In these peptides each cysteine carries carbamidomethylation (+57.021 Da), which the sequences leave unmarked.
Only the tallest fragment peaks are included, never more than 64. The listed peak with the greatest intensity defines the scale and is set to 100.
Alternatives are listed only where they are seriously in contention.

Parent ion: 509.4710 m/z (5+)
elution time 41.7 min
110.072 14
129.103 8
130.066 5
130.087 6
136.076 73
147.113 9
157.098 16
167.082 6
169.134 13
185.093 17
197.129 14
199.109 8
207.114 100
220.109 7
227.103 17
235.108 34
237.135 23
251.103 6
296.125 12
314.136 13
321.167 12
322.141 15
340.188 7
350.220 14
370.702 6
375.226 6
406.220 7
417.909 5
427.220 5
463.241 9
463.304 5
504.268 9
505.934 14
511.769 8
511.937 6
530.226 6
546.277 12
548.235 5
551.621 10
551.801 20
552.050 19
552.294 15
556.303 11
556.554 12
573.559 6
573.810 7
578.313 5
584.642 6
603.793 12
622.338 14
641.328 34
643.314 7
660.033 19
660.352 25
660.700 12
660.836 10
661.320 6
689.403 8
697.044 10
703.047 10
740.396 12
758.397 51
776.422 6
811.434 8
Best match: AYSPELIVHPVLDSPNAVHEVEK
ID confidence: high, 99%
PTMs: none; Formula: C115H179N29O36; Monoisotopic mass: 2542.3068 Da; Precursor error: +4.7 ppm; Bond coverage: 13 of 22; Source protein: ATP-dependent (S)-NAD(P)H-hydrate dehydratase (NAXD, Q8IW45); Protein positions: 118-140; Order not fixed by the main ion series: A1-Y2, P4-E5, I7-H9, P10-S14, V21-E22
Ions assigned: {"a(2)": 207.11, "immonium Y": 136.08, "y(14)-18(2+)": 758.40, "b(2)": 235.11, "y(5)": 641.33, "VH internal": 237.14, "SP internal": 185.09, "PE internal": 227.10, "SP-28 internal": 157.10, "b(3)": 322.14, "immonium H": 110.07, "IVH internal": 350.22, "PV internal": 197.13, "SPE internal": 314.14, "PV-28 internal": 169.13, "y(10)-18(2+)": 546.28, "y(6)": 740.40, "y(11)-18(2+)": 603.79, "y(5)(2+)": 321.17, "SPE-18 internal": 296.13, "y(1)": 147.11, "y(4)": 504.27, "y(8)(2+)": 463.24, "PELIVH internal": 689.40, "PE-28 internal": 199.11, "y(1)-18": 129.10, "y(7)": 811.43, "y(9)(2+)": 511.77, "PEL internal": 340.19, "b(6)-18": 643.31, "y(7)(2+)": 406.22, "y(1)-17": 130.09, "y(6)(2+)": 370.70, "y(3)": 375.23, "b(5)-18": 530.23, "y(14)(3+)": 511.94, "YS internal": 251.10, "SP-18 internal": 167.08, "b(6)": 661.32, "b(5)": 548.24, "SPEL internal": 427.22, "LIVH internal": 463.30}

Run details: In terms of species, the sample is from Homo sapiens. Proteins were proteolysed with trypsin. Fragmentation method: HCD.